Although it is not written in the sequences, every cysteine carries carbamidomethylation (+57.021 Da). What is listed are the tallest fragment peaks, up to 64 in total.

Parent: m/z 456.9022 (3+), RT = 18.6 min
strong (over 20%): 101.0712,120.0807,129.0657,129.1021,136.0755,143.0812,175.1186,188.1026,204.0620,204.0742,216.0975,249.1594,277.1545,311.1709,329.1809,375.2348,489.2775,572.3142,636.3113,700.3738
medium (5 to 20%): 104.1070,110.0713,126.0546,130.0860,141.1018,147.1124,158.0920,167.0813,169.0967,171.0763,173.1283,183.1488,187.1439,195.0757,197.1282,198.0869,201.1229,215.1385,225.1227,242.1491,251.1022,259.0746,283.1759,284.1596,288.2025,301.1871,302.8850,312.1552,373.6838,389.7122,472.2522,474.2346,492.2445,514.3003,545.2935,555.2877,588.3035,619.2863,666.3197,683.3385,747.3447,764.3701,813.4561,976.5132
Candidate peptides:
  NTLYLQM[Oxidation]NS[Formyl]LK 85%
  another sequence or form 15%
Molecular formula: C59H97N15O20S; Error: +6.8 ppm; Explained intensity: 30%; Bond coverage: 4 of 10; Observed mass: 1367.685 Da
Peaks accounted for: imm. Y at 136.0755 | b2 at 216.0975 | b3 at 329.1809 | a2 at 188.1026 | b3-H2O at 311.1709 | imm. Q at 101.0712 | y1-H2O at 129.1021 | b2-H2O at 198.0869 | b4 at 492.2445 | b4-H2O at 474.2346 | b3-NH3 at 312.1552 | y1 at 147.1124 | y1-NH3 at 130.0860 | a3 at 301.1871 | y8-CH4SO at 976.5132 | b5-NH3 at 588.3035

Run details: Species sampled: Mus musculus. Experimental condition: treatment: IgG control pull-down. Enzymatic digestion was performed using trypsin. Instrument = Q Exactive; fragmentation = HCD.